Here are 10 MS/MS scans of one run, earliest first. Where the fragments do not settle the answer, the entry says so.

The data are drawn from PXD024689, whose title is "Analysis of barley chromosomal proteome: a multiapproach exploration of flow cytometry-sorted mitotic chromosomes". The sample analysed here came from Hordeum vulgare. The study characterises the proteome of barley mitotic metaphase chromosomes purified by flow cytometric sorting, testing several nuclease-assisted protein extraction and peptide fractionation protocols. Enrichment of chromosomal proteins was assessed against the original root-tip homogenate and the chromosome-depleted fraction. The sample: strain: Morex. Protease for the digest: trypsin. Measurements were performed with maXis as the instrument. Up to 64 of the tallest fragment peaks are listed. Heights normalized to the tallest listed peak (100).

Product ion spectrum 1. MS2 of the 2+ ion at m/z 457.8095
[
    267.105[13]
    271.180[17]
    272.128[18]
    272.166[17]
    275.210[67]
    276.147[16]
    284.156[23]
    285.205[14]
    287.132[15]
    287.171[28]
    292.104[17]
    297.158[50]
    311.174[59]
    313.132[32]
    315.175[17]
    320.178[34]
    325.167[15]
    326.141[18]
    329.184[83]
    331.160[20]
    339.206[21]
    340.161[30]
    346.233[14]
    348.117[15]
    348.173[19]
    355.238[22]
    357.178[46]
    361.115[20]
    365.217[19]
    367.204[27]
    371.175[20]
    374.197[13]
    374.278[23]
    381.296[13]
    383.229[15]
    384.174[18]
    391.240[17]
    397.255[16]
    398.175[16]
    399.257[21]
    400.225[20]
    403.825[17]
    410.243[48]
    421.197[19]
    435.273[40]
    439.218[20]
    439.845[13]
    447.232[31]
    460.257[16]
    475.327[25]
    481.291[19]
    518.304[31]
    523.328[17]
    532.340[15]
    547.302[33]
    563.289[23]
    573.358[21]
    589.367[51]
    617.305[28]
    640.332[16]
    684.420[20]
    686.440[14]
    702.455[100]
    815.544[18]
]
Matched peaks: 275.210 y2 +KK; 374.278 y3 +V; 475.327 y4 +T; 589.367 y5 +N; 702.455 y6 +L; 815.544 y7 +L; 523.328 b5-H2O
Best hit: VLLNTVKK (very likely)
Neutral mass: 913.604 Da | Order not shown by the fragments: none

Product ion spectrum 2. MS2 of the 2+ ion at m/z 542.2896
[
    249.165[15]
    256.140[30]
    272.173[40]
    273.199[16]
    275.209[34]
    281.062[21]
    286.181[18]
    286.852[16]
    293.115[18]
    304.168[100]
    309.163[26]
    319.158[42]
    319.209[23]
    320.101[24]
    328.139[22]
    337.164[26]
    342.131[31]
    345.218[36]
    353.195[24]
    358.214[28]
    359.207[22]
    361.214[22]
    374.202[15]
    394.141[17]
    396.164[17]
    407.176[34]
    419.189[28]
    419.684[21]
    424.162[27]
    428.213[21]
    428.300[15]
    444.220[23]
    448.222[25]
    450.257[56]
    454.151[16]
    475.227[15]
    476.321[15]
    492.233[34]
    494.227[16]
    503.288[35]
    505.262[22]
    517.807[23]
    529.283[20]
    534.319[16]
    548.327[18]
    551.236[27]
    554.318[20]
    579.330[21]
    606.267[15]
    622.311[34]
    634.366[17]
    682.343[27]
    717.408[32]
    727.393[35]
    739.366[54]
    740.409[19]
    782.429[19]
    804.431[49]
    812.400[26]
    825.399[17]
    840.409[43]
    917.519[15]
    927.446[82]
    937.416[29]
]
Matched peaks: 345.218 y3 +TPK; 503.288 y5 +TG; 682.343 b6; 739.366 b7 +G; 840.409 b8 +T
Best hit: HVMNVTGTPK (long shot)
Neutral mass: 1082.565 Da

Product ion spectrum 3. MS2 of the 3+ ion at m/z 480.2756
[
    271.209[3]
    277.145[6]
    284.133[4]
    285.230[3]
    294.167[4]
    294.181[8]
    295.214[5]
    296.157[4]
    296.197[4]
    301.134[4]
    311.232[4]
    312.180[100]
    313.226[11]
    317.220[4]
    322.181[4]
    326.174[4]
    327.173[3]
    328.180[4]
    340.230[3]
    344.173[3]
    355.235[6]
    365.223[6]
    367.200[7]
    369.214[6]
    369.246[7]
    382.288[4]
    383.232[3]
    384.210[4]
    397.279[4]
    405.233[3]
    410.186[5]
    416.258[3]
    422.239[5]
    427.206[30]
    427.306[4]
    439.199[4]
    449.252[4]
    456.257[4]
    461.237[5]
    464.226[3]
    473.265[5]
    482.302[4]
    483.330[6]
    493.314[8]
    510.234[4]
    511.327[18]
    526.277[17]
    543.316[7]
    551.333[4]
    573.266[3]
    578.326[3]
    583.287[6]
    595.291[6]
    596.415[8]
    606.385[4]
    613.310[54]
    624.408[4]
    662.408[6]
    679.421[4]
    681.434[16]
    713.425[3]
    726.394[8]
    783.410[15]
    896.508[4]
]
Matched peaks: 526.277 y4; 613.310 y5 +S; 726.394 y6 +L; 713.425 b6; 896.508 b8-NH3
Best hit: LVDKKELSHDVR (likely)
Neutral mass: 1437.805 Da

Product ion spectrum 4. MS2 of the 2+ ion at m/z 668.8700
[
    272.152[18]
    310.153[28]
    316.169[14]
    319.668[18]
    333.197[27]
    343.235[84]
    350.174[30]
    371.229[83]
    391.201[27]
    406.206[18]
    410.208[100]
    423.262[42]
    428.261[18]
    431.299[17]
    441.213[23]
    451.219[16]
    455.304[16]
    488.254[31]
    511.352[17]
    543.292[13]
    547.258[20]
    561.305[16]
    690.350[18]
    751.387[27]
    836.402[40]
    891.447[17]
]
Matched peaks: no assignments
Best hit: no confident match
Neutral mass: 1335.725 Da

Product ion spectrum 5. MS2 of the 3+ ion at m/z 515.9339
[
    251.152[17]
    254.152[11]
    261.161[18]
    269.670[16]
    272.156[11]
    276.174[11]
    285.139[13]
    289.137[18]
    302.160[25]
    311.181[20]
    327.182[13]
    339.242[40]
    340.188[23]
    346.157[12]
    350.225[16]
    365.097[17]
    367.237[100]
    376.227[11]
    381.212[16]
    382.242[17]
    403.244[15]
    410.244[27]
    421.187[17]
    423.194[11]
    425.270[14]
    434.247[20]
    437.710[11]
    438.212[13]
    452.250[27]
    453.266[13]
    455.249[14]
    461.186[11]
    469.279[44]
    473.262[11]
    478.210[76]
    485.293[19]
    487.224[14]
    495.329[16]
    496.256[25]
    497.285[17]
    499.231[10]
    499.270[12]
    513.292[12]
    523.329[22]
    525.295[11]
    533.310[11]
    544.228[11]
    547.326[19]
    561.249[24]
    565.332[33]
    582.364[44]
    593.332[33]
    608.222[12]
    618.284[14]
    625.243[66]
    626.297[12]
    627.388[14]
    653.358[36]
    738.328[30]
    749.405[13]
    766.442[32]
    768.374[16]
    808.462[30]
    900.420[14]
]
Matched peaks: no assignments
Best hit: no confident match
Neutral mass: 1544.780 Da

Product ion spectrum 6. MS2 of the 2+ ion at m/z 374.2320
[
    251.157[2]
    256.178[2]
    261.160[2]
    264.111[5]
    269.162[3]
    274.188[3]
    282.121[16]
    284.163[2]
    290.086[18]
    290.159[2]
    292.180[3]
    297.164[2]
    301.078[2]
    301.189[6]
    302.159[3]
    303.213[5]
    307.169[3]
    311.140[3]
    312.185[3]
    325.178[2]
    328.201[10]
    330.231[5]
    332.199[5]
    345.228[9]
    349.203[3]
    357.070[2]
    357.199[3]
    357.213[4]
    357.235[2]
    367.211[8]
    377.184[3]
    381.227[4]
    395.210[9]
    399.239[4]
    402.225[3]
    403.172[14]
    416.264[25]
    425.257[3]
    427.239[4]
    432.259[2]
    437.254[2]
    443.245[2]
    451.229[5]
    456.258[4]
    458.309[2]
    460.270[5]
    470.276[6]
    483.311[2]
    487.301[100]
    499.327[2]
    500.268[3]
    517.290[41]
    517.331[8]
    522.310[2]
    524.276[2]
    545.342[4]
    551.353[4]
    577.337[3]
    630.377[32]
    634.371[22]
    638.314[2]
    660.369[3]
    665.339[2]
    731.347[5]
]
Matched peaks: 345.228 y3 +LGR; 416.264 y4 +A; 487.301 y5 +A; 634.371 y6 +F; 261.160 b2 +LF; 332.199 b3 +A; 328.201 y3-NH3; 399.239 y4-NH3; 470.276 y5-NH3
Best hit: LFAALGR (toss-up)
Neutral mass: 746.449 Da

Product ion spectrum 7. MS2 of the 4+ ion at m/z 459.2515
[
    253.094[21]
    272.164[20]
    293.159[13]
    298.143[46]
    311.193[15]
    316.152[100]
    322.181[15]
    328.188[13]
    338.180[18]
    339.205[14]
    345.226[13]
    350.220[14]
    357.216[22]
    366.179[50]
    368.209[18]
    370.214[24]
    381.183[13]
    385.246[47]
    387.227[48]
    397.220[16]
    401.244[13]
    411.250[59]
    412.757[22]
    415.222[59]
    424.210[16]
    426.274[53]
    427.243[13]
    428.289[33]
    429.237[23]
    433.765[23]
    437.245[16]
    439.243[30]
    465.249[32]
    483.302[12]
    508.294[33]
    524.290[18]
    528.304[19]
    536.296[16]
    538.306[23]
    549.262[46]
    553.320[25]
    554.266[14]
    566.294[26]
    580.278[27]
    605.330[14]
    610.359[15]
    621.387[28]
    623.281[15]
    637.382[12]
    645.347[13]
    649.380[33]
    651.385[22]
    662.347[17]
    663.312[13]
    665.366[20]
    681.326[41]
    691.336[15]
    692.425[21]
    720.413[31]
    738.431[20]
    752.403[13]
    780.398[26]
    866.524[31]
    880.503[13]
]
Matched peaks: no assignments
Best hit: no peptide assigned
Neutral mass: 1832.977 Da

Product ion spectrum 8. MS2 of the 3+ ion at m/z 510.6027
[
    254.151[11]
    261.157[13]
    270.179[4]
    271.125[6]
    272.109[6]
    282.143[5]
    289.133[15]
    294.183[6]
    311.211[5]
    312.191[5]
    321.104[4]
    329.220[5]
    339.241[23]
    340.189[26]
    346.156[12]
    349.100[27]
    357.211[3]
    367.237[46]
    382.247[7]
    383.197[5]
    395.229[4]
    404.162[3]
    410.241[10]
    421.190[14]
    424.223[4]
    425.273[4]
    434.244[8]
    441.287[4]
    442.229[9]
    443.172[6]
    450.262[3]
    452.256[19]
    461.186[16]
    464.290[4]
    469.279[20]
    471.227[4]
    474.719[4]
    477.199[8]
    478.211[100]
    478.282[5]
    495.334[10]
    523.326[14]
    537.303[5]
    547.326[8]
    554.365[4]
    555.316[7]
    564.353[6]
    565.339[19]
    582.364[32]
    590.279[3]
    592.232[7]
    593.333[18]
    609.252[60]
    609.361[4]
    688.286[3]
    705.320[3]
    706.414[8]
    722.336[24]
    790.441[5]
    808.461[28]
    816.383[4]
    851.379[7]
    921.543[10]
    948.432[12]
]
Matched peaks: no assignments
Best hit: not identified
Neutral mass: 1528.786 Da

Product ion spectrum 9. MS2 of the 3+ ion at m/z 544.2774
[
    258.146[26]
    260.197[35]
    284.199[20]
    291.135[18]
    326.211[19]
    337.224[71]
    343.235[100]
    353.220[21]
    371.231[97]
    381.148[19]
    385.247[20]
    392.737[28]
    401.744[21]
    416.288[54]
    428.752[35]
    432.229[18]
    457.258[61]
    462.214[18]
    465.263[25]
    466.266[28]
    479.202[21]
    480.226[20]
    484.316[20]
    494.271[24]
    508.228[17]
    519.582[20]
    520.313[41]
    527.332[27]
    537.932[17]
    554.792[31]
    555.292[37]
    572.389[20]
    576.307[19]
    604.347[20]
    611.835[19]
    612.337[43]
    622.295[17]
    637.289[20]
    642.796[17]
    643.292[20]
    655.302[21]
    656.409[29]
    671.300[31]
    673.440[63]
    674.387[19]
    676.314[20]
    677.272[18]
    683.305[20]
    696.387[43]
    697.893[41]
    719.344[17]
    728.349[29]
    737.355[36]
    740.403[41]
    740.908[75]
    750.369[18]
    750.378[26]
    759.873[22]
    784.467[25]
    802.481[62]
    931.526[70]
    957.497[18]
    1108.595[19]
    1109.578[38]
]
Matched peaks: no assignments
Best hit: no reliable match
Neutral mass: 1629.810 Da

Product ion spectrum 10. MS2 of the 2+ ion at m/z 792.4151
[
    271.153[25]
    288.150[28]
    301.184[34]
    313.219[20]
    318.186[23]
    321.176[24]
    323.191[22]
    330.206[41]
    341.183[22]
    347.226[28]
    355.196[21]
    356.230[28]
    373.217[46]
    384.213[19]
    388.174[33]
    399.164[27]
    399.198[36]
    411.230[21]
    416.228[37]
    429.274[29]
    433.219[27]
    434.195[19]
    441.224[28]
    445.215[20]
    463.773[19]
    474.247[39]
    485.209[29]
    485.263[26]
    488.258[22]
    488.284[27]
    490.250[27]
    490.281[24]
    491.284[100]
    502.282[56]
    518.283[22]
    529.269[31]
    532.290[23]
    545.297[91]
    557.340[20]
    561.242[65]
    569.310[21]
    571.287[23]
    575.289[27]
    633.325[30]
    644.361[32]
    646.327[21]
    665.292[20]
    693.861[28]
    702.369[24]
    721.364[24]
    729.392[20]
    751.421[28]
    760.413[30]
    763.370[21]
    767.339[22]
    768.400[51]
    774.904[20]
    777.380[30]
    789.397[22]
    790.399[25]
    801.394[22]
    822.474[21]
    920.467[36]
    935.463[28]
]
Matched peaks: no assignments
Best hit: no reliable match
Neutral mass: 1582.816 Da